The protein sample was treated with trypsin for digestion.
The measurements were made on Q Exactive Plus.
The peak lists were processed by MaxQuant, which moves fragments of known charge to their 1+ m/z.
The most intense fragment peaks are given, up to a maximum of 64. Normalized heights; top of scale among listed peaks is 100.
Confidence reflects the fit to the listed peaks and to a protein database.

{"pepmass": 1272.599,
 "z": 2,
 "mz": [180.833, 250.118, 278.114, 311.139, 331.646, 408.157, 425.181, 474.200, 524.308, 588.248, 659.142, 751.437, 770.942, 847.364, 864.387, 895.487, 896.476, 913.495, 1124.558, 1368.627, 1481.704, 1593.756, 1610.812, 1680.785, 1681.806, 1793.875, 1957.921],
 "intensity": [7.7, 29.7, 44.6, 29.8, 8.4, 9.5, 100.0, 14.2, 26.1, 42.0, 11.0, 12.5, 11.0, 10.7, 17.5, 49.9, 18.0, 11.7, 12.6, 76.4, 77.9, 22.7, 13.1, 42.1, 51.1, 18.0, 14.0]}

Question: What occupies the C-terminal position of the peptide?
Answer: Lysine (K).

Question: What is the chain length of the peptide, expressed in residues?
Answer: It contains 21 residues.

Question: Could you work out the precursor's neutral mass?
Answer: The neutral mass is 2543.183 Da, from (m/z − 1.00728) × 2.

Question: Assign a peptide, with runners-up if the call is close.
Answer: NYFYYLAQIEDNDGSNITYLK (prob. 99%)

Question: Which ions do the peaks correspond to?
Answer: 524.308 -> y4, 751.437 -> y6, 895.487 -> y8, 1124.558 -> y10, 1368.627 -> y12, 1481.704 -> y13, 1680.785 -> y15, 1793.875 -> y16, 278.114 -> b2, 425.181 -> b3, 588.248 -> b4, 864.387 -> b6, 408.157 -> b3-NH3, 847.364 -> b6-NH3, 250.118 -> a2, 311.139 -> internal YF, 474.200 -> internal YFY

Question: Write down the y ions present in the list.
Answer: y4, y6, y8, y10, y12, y13, y15 and y16.

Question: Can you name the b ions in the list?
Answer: b2, b3, b4 and b6.